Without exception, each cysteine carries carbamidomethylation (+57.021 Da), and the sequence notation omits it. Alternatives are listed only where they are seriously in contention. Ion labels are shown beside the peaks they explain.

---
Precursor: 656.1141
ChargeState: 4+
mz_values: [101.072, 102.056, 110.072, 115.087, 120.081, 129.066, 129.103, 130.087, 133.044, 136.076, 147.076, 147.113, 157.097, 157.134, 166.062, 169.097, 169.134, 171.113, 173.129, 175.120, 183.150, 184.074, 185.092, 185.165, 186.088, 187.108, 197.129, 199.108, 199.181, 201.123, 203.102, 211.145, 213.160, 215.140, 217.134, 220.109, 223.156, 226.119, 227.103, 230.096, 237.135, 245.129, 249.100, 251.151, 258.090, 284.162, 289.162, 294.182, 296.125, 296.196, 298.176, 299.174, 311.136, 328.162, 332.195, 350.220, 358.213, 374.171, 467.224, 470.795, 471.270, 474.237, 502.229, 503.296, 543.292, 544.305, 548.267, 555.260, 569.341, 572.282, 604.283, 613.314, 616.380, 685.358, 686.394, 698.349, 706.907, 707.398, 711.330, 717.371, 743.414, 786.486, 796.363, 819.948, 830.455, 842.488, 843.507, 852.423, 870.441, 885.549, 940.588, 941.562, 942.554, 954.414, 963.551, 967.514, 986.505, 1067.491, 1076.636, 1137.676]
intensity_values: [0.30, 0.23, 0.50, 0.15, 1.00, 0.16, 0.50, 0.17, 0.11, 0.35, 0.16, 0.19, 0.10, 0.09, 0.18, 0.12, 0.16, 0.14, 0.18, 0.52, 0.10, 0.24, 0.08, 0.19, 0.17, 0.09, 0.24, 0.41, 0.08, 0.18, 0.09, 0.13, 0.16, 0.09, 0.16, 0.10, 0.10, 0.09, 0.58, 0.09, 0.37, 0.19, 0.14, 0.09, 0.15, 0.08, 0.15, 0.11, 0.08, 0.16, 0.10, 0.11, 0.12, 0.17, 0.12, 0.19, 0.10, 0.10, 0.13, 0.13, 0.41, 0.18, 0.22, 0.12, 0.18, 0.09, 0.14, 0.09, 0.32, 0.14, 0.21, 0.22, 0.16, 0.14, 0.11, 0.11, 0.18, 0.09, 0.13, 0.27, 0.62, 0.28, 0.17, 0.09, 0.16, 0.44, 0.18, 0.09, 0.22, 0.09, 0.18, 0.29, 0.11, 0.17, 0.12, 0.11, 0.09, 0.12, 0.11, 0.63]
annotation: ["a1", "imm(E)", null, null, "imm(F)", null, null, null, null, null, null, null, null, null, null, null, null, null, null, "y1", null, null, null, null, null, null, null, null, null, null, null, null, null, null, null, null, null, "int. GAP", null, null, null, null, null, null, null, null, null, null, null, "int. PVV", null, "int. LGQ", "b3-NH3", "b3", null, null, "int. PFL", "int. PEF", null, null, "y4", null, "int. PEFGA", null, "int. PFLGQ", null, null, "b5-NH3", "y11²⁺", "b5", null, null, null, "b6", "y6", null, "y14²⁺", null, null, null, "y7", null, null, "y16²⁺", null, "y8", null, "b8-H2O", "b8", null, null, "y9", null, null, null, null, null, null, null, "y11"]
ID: QAQPFLGQLPEFGAPVVVGSKPAQR
Confidence in the match: 99%
Modified residues: none
Formula: C120H189N33O33
Protein's organism: Neurospora crassa
Precursor neutral mass: 2620.427 Da

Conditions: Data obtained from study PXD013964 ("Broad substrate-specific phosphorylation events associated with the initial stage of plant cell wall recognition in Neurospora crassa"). The sample originates from Neurospora crassa. Conditions of this sample: strain: FGSC 2489; genotype: wild type; medium: Vogel's salts, pre-grown on 2% sucrose; treatment: D-galacturonic acid + L-rhamnose; dose: 1 mM each; time: 2 minute. The digesting enzyme was trypsin. Spectra were acquired on Q Exactive.